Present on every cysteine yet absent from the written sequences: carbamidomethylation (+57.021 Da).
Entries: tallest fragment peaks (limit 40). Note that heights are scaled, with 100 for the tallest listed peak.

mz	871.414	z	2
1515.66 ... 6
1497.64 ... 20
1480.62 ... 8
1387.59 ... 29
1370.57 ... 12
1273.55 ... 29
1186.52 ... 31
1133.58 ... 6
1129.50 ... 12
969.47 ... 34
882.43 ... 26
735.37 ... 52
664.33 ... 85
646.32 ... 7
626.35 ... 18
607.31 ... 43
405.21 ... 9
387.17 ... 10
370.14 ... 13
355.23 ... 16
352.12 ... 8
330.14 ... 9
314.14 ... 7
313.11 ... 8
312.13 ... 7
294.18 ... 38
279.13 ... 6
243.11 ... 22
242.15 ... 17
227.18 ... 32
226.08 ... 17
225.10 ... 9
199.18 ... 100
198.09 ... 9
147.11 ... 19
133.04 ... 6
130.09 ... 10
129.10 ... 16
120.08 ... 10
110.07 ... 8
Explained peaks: 199.18 (a2); 664.33 (y6); 735.37 (y7); 607.31 (y5); 294.18 (y2); 969.47 (y9); 227.18 (b2); 1186.52 (y11); 1387.59 (y13); 1273.55 (y12); 882.43 (y8); 243.11 (int(QN)); 1497.64 (y14-H2O); 147.11 (y1); 242.15 (int(IQ)); 355.23 (b3); 129.10 (y1-H2O); 1129.50 (y10); 1370.57 (y13-NH3); 130.09 (y1-NH3); 120.08 (immonium F); 387.17 (int(QNSG)); 405.21 (y3-H2O); 330.14 (int(QNS)); 314.14 (int(PSE)); 312.13 (int(QNS-H2O)); 646.32 (y6-H2O); 1515.66 (y14); 133.04 (immonium C(cam))
Possible identities:
  IIQNSGCSFAGPSEFK - 0.99
Monoisotopic mass: 1740.8141 Da
Explained intensity: 87%
Bond coverage: 12 of 15
Measured neutral mass: 1740.813 Da
Residues whose order the peaks leave open: P12-E14

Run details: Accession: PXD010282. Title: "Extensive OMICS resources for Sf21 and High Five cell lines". Species in the dataset: Spodoptera frugiperda and Trichoplusia ni. Sample details: strain: Sf21; material: cells; extract: tryptic peptides, high pH reversed-phase prefractionated; method: MaxQuant Andromeda peak list, HCD FTMS. Cleaved with trypsin. Multiply charged fragments may be listed at their singly charged m/z, since the data were charge-deconvoluted.